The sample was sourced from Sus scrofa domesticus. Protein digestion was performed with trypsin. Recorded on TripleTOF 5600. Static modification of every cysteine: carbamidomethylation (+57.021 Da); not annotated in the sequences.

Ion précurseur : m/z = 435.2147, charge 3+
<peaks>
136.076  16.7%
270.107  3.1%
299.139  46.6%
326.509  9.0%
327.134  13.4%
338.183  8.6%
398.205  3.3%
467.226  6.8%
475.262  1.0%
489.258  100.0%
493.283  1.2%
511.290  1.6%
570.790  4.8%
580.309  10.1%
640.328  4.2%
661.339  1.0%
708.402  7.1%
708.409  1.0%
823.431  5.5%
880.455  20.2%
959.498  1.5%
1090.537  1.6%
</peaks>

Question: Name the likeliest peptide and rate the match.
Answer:
1. YYPGDKIEYR 99%

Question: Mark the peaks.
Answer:
136.076,Imm-Y
270.107,internal PGD
299.139,a2
326.509,y8+++
327.134,b2
338.183,y2
398.205,internal PGDK
467.226,y3
489.258,y8++
511.290,internal PGDKI
570.790,y9++
580.309,y4
640.328,internal PGDKIE
708.402,y5
823.431,y6
880.455,y7
959.498,y8-H2O